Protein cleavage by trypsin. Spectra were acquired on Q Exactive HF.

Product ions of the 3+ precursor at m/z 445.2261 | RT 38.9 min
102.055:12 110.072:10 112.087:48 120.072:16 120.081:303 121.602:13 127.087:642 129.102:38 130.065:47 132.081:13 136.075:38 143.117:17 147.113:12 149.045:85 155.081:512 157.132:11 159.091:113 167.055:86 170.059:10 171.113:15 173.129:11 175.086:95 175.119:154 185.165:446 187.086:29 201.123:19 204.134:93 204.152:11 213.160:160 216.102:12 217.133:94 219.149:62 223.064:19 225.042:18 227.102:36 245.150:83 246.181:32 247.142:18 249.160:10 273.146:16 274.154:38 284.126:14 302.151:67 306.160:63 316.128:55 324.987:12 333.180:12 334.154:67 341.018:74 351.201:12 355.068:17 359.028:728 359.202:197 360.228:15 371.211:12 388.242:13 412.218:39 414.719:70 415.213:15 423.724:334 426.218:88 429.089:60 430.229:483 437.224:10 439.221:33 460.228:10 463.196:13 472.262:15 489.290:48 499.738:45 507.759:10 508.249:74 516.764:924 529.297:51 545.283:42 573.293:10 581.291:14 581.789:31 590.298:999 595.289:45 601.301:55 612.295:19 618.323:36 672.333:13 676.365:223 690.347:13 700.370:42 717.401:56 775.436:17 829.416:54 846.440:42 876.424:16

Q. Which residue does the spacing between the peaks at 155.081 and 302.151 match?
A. The observed gap, 147.070, agrees with the residue mass of phenylalanine (F), 147.068.

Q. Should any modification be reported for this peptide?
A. Negative.

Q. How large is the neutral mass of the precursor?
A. By the relation M = (m/z − 1.00728) × 3, M is 1332.656 Da.

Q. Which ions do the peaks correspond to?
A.
m/z 175.119: y_1 +R
m/z 388.242: y_3 +GR
m/z 489.290: y_4 +T
m/z 245.150: y_4^2
m/z 618.323: y_5 +E
m/z 717.401: y_6 +V
m/z 359.202: y_6^2
m/z 846.440: y_7 +E
m/z 423.724: y_7^2
m/z 516.764: y_8^2 +W
m/z 590.298: y_9^2 +F
m/z 426.218: y_10^3 +P
m/z 155.081: b_2 +GP
m/z 302.151: b_3 +F
m/z 371.211: y_3-NH3
m/z 472.262: y_4-NH3
m/z 601.301: y_5-NH3
m/z 700.370: y_6-NH3
m/z 829.416: y_7-NH3
m/z 414.719: y_7-H2O^2
m/z 415.213: y_7-NH3^2
m/z 507.759: y_8-H2O^2
m/z 508.249: y_8-NH3^2
m/z 581.291: y_9-H2O^2
m/z 581.789: y_9-NH3^2
m/z 127.087: a_2
m/z 274.154: a_3
m/z 439.221: prec-H2O^3
m/z 306.160: int FW-CO
m/z 316.128: int WE
m/z 334.154: int FW
m/z 463.196: int FWE
m/z 102.055: immonium E
m/z 112.087: immonium R-NH3
m/z 120.081: immonium F
m/z 159.091: immonium W

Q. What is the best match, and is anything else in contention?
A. GPFWEVETGRR [0.99]